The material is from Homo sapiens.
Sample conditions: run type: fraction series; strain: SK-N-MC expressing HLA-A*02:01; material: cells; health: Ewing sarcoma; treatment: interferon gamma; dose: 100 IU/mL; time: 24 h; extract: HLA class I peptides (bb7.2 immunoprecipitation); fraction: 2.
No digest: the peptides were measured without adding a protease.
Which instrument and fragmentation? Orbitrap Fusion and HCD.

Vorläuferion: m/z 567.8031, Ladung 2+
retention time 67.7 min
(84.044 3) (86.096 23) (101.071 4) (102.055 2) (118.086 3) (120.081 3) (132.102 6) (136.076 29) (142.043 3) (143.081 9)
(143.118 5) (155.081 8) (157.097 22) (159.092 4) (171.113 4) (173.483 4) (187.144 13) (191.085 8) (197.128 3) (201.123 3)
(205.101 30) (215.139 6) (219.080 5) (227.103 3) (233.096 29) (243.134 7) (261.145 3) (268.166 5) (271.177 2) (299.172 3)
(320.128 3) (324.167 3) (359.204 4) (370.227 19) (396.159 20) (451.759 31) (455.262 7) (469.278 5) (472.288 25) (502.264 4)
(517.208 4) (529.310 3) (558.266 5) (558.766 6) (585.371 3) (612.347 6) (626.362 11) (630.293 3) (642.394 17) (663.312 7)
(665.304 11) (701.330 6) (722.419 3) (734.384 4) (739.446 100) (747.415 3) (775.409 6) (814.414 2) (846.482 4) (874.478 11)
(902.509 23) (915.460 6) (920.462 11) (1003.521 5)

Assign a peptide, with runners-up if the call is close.
* TMYPGLPSRL | secure, 99%

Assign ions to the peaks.
86.096 (imm. L/I) | 132.102 (y1) | 136.076 (imm. Y) | 143.118 (internal GL-CO) | 155.081 (internal PG) | 171.113 (internal GL) | 205.101 (a2) | 233.096 (b2) | 268.166 (internal PGL) | 271.177 (y2-NH3) | 370.227 (y7²⁺) | 396.159 (b3) | 451.759 (y8²⁺) | 455.262 (y4-NH3) | 472.288 (y4) | 585.371 (y5) | 642.394 (y6) | 663.312 (b6) | 722.419 (y7-NH3) | 739.446 (y7) | 902.509 (y8)

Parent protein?
Actin-related protein 2 (ACTR2, P61160), residues 308 to 317.

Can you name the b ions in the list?
b2, b3 and b6.

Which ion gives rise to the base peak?
Ion: y7. m/z: 739.446. Corresponds to the last 7 residues (PGLPSRL), charge 1+.